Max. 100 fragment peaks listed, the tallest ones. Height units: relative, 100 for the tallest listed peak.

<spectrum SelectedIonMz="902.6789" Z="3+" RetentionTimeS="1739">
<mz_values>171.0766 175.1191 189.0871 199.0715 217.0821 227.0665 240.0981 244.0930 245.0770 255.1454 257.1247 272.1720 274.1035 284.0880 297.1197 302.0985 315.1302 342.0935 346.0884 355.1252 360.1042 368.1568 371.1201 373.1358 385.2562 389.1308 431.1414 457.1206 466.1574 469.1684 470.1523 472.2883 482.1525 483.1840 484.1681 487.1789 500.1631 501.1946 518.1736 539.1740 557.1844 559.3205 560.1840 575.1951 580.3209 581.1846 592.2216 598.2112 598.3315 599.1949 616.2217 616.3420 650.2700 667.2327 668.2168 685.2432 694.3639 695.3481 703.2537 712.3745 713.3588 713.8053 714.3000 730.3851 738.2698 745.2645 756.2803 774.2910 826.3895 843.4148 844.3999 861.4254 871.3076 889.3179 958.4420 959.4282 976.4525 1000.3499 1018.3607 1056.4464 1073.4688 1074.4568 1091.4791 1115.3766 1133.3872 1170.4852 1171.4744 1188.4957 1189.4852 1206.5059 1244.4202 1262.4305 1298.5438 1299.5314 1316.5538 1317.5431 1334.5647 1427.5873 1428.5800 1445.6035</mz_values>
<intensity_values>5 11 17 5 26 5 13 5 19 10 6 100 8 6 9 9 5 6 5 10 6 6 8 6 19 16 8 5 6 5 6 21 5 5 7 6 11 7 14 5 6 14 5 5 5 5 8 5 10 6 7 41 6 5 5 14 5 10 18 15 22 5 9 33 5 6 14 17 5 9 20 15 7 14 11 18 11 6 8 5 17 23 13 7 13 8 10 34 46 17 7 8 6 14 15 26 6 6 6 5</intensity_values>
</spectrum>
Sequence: none found
Measured neutral mass: 2705.015 Da

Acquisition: Organism(s): Saccharomyces cerevisiae. Crosslinking mass spectrometry was used to check the 3D organisation of the phosphorylated MCM2-7 double hexamer bound to Sld3-Sld7, especially the flexible Sld3/7 regions, in support of cryo-EM models. A single BS3-crosslinked preparation was digested and fractionated by size exclusion chromatography, and each fraction was analysed by LC-MS/MS, with some fractions injected twice. Conditions of this sample: run type: fraction series; material: purified MCM2-7 double hexamer-Sld3/Sld7 protein complex; treatment: BS3 crosslinking; dose: 5 mM BS3; extract: tryptic peptides, size exclusion enriched crosslinked peptides; fraction: SEC fraction 8. Digestion of the proteins employed trypsin. Which instrument? Orbitrap Fusion Lumos.